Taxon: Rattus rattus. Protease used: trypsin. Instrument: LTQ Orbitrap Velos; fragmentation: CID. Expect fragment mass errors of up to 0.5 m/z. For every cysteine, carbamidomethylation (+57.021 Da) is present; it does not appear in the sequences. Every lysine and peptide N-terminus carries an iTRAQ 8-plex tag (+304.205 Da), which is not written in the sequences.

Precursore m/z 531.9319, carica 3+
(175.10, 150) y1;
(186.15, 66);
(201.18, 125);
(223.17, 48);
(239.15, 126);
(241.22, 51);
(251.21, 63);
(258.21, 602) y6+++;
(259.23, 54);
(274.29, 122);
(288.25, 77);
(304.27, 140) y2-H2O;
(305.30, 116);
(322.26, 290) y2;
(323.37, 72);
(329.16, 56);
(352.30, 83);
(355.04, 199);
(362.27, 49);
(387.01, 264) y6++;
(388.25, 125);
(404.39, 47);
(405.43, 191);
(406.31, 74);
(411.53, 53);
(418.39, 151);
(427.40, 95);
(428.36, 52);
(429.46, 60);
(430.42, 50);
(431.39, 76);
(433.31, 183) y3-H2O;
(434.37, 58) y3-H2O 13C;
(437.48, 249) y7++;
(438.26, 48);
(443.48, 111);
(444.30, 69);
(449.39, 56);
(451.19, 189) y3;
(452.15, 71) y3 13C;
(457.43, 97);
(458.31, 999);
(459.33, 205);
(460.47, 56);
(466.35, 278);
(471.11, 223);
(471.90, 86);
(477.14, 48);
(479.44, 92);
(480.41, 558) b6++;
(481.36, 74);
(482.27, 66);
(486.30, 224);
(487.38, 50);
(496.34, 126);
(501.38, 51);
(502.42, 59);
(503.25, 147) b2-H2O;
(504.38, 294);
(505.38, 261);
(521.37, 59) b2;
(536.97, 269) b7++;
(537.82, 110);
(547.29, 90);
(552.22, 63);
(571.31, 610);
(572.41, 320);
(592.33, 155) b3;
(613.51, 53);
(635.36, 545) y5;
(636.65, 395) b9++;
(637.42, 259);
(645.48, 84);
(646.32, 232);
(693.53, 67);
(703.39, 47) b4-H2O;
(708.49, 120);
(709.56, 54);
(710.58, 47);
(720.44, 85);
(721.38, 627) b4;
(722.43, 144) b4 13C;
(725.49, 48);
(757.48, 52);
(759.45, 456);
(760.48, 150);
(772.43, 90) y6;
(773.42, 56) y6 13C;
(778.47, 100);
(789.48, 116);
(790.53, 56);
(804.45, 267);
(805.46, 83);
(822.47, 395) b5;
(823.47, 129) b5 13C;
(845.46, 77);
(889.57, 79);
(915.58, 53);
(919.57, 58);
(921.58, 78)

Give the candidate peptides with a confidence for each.
TDAETHLAEM(ox)R
Certainty: 0.99